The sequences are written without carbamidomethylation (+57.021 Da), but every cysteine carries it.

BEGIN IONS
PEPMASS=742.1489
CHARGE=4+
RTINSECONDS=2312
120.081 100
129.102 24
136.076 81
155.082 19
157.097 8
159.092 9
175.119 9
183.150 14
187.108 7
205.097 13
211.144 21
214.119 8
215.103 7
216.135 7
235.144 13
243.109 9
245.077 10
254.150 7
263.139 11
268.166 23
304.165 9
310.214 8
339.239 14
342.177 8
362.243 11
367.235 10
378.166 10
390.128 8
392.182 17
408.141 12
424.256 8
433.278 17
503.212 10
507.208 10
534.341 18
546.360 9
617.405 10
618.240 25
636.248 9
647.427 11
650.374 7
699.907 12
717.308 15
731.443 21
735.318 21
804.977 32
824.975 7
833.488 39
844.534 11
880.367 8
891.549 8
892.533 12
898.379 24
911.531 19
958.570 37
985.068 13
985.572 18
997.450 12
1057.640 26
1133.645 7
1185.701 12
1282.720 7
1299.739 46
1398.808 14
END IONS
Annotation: y3 362.243; y4 433.278; y5 546.360; y6 617.405; y7 731.443; y8 844.534; y9 958.570; y10 1057.640; y11 1185.701; y12 1299.739; y12^2 650.374; y13 1398.808; y13^2 699.907; y15^2 804.977; y16^2 833.488; y18^2 911.531; y19^2 985.068; b2 245.077; b3 408.141; b5 636.248; b6 735.318; b7 898.379; b8 997.450; y1-H2O 129.102; y12-NH3 1282.720; y16-NH3^2 824.975; b3-H2O 390.128; b4-H2O 503.212; b5-H2O 618.240; b6-H2O 717.308; b7-H2O 880.367; int(GP) 155.082; int(GV) 157.097; int(PL-CO) 183.150; int(DV-CO) 187.108; int(FG) 205.097; int(PL) 211.144; int(VN) 214.119; int(DV) 215.103; int(SK) 216.135; int(VY-CO) 235.144; int(NQ) 243.109; int(VGP) 254.150; int(VY) 263.139; int(GPL) 268.166; int(VFG) 304.165; int(PLV) 310.214; int(VNQ) 342.177; int(VGPL) 367.235; int(DVY) 378.166; int(DYL) 392.182; int(PLVN) 424.256; int(DYLD) 507.208; immonium F 120.081; immonium Y 136.076; y19^2 13C 985.572
Interpretation: EDYLDVYVFGVGPLVNQVNINALASKK (0.99)
Mods: none
Theoretical neutral mass: 2964.5597 Da
Matched intensity: 92%
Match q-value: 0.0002
From protein: Complement factor B (CFB, P00751)
Position in protein: 420-446

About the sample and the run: Material from Homo sapiens was analysed. Experimental condition: material: serum; clinical group: HLA-conferred type 1 diabetes risk; time: time of delivery. The digestion used trypsin. Data were collected with HCD fragmentation on Q Exactive HF.